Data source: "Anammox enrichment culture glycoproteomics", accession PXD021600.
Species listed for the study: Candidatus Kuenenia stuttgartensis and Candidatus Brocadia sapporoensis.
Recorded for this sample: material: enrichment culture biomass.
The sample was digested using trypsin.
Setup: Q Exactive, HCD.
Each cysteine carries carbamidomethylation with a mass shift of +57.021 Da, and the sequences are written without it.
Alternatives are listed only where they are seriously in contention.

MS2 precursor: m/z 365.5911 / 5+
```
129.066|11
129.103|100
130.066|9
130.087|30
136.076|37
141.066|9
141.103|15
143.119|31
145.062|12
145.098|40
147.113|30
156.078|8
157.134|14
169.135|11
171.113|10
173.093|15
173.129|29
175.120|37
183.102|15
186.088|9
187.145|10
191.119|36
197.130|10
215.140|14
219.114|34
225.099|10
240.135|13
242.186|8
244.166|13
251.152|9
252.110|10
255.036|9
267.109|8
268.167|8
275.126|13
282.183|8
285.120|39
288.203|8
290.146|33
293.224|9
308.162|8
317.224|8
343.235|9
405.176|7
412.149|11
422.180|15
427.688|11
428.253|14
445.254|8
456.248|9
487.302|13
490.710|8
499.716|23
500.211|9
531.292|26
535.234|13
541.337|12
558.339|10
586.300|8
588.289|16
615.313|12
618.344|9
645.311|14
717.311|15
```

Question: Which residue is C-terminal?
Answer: E (glutamate).

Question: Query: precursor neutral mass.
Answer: Take the m/z, subtract 1.00728, multiply what remains by 5, and you get 1822.919 Da.

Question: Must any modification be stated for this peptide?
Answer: None.

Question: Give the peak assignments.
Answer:
y2 285.120
y3 422.180
y6 717.311
y7 2+ 427.688
y9 2+ 499.716
y10 2+ 535.234
b2 242.186
b5 541.337
y2-H2O 267.109
y9-H2O 2+ 490.710
a3 343.235

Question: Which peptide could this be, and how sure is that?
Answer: LKELGITAGSHSAHHHE [0.99]

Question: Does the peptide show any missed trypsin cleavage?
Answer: 1 skipped, after K2.